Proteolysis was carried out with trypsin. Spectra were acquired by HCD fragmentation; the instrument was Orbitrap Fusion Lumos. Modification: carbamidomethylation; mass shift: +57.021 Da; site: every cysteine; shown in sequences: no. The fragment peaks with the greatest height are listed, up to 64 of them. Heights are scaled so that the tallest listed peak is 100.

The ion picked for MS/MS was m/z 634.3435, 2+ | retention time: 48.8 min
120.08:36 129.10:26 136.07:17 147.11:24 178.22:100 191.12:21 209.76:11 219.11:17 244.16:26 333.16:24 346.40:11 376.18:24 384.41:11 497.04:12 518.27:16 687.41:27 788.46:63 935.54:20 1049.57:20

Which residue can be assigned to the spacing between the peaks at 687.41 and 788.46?
Between the peaks lies a gap of 101.05, matching threonine (T), for which the residue mass is 101.05.

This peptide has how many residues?
11 amino acid residues.

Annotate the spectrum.
788.46 [y_7] | 120.08 [imm F] | 687.41 [y_6] | 129.10 [y_1-H2O] | 333.16 [b_3] | 147.11 [y_1] | 191.12 [a_2] | 1049.57 [y_9] | 935.54 [y_8] | 219.11 [b_2]

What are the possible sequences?
FANFTGGK(gg)IAK
Confidence in the match: 99%
Other contenders: none

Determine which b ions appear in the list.
b2 and b3.

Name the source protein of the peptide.
Ubiquitin carboxyl-terminal hydrolase 42 (USP42, Q9H9J4), residues 320 to 330.

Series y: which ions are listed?
y1, y6, y7, y8 and y9.